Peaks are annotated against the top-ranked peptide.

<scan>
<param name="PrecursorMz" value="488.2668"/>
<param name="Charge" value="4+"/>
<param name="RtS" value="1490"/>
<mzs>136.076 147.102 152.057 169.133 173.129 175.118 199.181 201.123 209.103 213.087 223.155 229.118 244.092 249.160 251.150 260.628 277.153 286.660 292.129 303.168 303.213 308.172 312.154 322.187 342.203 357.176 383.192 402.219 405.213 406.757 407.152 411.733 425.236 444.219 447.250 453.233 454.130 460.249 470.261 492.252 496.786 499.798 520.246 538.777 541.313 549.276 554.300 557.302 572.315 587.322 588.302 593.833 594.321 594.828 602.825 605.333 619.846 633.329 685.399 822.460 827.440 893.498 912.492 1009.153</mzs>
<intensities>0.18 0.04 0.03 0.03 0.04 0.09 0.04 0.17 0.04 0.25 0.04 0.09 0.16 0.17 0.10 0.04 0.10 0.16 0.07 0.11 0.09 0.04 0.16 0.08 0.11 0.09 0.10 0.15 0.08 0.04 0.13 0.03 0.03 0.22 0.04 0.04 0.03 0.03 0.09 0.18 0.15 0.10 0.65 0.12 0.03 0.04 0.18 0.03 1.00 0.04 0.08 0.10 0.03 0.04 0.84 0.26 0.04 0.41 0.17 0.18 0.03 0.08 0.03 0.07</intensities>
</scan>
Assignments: immonium Y at 136.076; internal DI-CO at 201.123; internal AH at 209.103; internal PD at 213.087; internal HL-CO at 223.155; internal DI at 229.118; internal QD at 244.092; a2 at 249.160; internal HL at 251.150; b2 at 277.153; y5^2 at 286.660; internal YQ at 292.129; y2 at 303.213; internal VAH at 308.172; internal PDV at 312.154; internal AHL at 322.187; internal DIL at 342.203; internal QDI at 357.176; internal PDVA at 383.192; y11^3 at 402.219; b3 at 405.213; y7^2 at 411.733; y8^2 at 447.250; internal QDIL at 470.261; y9^2 at 496.786; b4 at 520.246; y10^2 at 554.300; y5 at 572.315; y11^2 at 602.825; a5 at 605.333; b5 at 633.329; y6 at 685.399; y7 at 822.460; y8 at 893.498
Assignment: LYQDILPDVAHLPGDRK
Conf.: 0.50
Could also be: LYQDLLPDVAHLPGDRK 0.50
Leucine and isoleucine cannot be told apart here.

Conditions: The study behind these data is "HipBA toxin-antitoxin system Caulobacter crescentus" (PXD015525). Species sampled: Caulobacter vibrioides NA1000. Protease used: trypsin. Spectra were acquired by HCD fragmentation; the instrument was Q Exactive.